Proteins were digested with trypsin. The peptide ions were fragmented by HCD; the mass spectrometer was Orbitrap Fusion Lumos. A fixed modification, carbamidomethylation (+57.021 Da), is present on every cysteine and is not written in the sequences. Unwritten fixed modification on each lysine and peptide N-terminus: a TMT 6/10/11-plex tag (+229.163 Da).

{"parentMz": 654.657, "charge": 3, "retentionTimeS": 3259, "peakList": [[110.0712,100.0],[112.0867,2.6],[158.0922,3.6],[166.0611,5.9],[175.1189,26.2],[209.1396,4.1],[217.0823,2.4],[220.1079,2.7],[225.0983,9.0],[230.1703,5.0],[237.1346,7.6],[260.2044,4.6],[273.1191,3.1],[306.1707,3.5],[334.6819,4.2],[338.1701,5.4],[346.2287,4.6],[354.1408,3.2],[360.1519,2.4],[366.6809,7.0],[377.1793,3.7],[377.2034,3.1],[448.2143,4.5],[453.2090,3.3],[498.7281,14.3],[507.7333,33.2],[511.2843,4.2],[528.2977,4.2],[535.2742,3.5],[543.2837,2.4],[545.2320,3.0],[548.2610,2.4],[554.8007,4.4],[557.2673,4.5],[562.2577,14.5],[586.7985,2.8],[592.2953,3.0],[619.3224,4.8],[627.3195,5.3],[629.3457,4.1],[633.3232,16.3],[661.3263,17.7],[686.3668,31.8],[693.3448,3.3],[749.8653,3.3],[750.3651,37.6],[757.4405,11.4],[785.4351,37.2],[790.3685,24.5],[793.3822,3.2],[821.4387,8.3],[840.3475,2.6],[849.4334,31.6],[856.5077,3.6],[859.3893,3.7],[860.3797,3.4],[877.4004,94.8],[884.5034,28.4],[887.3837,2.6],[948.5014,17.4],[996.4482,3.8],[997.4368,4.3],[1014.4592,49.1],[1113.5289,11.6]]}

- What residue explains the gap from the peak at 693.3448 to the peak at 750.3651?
  Measured gap 57.0203 versus residue mass 57.0215: a match to glycine (G).

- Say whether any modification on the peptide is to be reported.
  Yes, this peptide carries oxidation on M1.

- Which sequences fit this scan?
  M[Oxidation]SAGTGVVHSEVNASDR - 0.99

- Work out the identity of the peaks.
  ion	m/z
y1 +R	175.1189
y3 +SD	377.1793
y4 +A	448.2143
y5 +N	562.2577
y6 +V	661.3263
y7 +E	790.3685
y8 +S	877.4004
y9 +H	1014.4592
y9²⁺	507.7333
y10 +V	1113.5289
y10²⁺	557.2673
y15²⁺	749.8653
b1 +M[Oxidation]	377.2034
b3 +SA	535.2742
b4 +G	592.2953
b5 +T	693.3448
b6 +G	750.3651
b7 +V	849.4334
b8 +V	948.5014
b9²⁺ +H	543.2837
b10²⁺ +S	586.7985
y1-NH3	158.0922
y2-NH3	273.1191
y3-NH3	360.1519
y5-NH3	545.2320
y8-H2O	859.3893
y8-NH3	860.3797
y9-H2O	996.4482
y9-NH3	997.4368
y9-H2O²⁺	498.7281
y10-H2O²⁺	548.2610
b4-CH4SO	528.2977
b5-CH4SO	629.3457
b6-CH4SO	686.3668
b7-CH4SO	785.4351
b8-CH4SO	884.5034
a7	821.4387
precursor-CH4SO³⁺	633.3232
internal VH-CO	209.1396
internal SE	217.0823
internal HS	225.0983
internal VH	237.1346
internal HSE	354.1408
internal VHSE	453.2090
H immonium	110.0712
R-NH3 immonium	112.0867
tag ion	230.1703

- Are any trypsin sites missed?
  No site was missed.

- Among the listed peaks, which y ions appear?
  y1, y3, y4, y5, y6, y7, y8, y9, y10 and y15.